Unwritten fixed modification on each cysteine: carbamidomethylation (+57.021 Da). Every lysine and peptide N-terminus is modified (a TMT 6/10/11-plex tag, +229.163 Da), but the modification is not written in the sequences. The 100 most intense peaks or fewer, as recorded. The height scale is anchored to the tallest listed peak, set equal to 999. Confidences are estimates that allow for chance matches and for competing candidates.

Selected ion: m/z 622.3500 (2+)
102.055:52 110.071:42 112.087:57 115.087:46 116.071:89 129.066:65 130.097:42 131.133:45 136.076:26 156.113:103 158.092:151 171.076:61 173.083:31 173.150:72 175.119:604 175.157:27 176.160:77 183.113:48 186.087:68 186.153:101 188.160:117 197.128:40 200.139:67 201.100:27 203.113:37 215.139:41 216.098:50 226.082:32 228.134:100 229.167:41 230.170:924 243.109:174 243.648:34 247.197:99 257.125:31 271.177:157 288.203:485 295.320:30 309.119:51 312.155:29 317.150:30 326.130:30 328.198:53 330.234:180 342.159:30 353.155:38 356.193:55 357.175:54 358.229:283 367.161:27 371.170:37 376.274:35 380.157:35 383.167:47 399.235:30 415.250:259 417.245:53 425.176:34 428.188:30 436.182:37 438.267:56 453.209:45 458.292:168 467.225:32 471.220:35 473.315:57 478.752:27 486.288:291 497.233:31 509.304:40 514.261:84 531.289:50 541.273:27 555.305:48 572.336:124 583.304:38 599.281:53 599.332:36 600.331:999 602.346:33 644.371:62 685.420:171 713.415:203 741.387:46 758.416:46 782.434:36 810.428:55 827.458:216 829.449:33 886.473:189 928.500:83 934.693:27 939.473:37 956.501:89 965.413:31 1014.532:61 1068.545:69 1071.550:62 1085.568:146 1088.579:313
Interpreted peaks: y1 +R = 175.12; y2 +I = 288.20; y3 +E = 417.25; y4 +N = 531.29; y5 +I = 644.37; y6 +N = 758.42; y7 +A = 829.45; y8 +G = 886.47; b1 +Q = 358.23; b2 +G = 415.25; b3 +A = 486.29; b4 +N = 600.33; b5 +I = 713.42; b6 +N = 827.46; b7 +E = 956.50; y1-NH3 = 158.09; y2-NH3 = 271.18; y3-H2O = 399.24; y4-NH3 = 514.26; y6-NH3 = 741.39; b4-NH3 = 583.30; b6-NH3 = 810.43; b7-NH3 = 939.47; a1 = 330.23; a3 = 458.29; a4 = 572.34; a5 = 685.42; a7 = 928.50; int GA = 129.07; int AN = 186.09; int NI-CO = 200.14; int NI = 228.13; int GAN = 243.11; int GANI = 356.19; int INE = 357.18; int NINE = 471.22; immonium E = 102.06; immonium R-NH3 = 112.09; cleaved tag = 230.17; reporter ion = 131.13
Rank 1: QGANINEIR (0.99)
PTMs: only the fixed ones; Elemental formula: C49[13C]4H91N16[15N]O17; Theoretical neutral mass: 1242.6883 Da; Precursor error: -2.3 ppm; Cleavages seen: 8 of 8; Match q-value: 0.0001; Source protein: Poly(rC)-binding protein 1 (PCBP1, Q15365); Position in protein: 298-306; Order taken from the database: none

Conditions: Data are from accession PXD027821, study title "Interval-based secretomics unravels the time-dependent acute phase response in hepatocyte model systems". The sample material stems from Homo sapiens. Experimental condition: material: secretome (cell culture supernatant). The enzyme used for digestion was trypsin. Acquisition instrument: Q Exactive.